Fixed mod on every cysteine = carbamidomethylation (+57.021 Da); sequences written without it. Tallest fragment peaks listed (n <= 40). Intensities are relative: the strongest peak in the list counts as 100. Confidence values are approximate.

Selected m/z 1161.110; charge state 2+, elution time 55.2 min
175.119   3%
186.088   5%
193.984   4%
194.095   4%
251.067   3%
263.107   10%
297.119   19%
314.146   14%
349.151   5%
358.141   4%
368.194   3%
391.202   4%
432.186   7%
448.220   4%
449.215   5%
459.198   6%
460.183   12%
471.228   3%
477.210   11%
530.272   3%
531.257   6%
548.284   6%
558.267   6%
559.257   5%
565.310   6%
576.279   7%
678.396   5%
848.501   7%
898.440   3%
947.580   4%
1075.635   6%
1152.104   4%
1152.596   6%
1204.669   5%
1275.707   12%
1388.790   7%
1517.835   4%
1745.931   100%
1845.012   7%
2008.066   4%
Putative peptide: QGQYVPMEIAEQVAVIYAGVR
Reliability: 90%
Not ruled out: none
PTMs: none
Matched intensity: 85%
Cleavages seen: 13 of 20
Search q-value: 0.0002
Measured neutral mass: 2320.205 Da
Annotation: 1745.931 is y_16; 297.119 is b_3-NH3; 314.146 is b_3; 1275.707 is y_12; 460.183 is b_4-NH3; 477.210 is b_4; 1388.790 is y_13; 848.501 is y_8; 1845.012 is y_17; 576.279 is b_5; 565.310 is y_5; 548.284 is y_5-NH3; 1152.596 is parent-NH3^2; 558.267 is b_5-H2O; 459.198 is b_4-H2O; 1075.635 is y_10; 349.151 is int(GQY); 678.396 is y_6; 1204.669 is y_11; 559.257 is b_5-NH3; 449.215 is a_4; 186.088 is b_2; 1517.835 is y_14; 358.141 is int(PME); 448.220 is int(GQYV); 1152.104 is parent-H2O^2; 2008.066 is y_18; 175.119 is y_1; 471.228 is int(PMEI)

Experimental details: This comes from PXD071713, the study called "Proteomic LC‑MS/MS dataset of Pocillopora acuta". Species of origin: Pocillopora acuta. Experimental condition: material: whole larvae (pool of 10); time: planula larva. Enzyme: trypsin. Tandem mass spectra were obtained on Q Exactive HF by means of HCD fragmentation.